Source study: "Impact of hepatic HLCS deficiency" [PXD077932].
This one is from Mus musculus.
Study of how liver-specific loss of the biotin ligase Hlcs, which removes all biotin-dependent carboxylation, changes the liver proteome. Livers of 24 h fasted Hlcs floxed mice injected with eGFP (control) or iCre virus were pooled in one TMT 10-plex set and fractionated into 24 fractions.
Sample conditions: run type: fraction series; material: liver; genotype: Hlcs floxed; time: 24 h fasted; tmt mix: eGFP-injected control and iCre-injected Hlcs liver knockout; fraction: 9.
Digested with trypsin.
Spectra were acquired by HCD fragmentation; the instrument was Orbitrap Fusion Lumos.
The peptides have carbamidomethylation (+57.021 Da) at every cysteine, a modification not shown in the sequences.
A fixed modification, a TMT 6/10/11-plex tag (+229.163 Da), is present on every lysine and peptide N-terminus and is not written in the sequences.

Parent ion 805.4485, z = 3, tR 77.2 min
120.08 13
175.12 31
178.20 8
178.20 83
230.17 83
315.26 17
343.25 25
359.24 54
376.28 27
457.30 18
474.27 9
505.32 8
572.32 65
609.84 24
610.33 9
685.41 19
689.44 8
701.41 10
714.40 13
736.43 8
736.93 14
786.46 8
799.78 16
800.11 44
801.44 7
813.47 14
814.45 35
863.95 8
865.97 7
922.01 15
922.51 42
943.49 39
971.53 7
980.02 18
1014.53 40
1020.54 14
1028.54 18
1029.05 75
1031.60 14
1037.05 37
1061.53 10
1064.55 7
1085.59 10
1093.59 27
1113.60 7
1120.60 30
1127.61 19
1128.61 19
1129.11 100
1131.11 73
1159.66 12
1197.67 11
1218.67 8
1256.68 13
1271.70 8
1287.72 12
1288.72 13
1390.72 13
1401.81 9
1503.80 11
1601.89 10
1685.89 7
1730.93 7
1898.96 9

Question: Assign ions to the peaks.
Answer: y1 at 175.12 | tag ion at 230.17 | a1 at 315.26 | b1 at 343.25 | y3 at 359.24 | b2 at 457.30 | y4 at 474.27 | b3 at 572.32 | b4 at 685.41 | y11²⁺ at 736.43 | y11²⁺+i at 736.93 | a5 at 786.46 | prec-NH3³⁺ at 799.78 | prec-NH3³⁺+i at 800.11 | b5 at 814.45 | y14²⁺ at 922.01 | b6 at 943.49 | b7 at 1014.53 | y7 at 1031.60 | b8 at 1127.61 | b8+i at 1128.61 | y8 at 1159.66 | y9 at 1287.72 | y9+i at 1288.72

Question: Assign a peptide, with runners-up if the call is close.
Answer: LNDLEEALQQAKEDLAR
Match confidence: 99%

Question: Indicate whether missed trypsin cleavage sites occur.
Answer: The count is 1, after K12.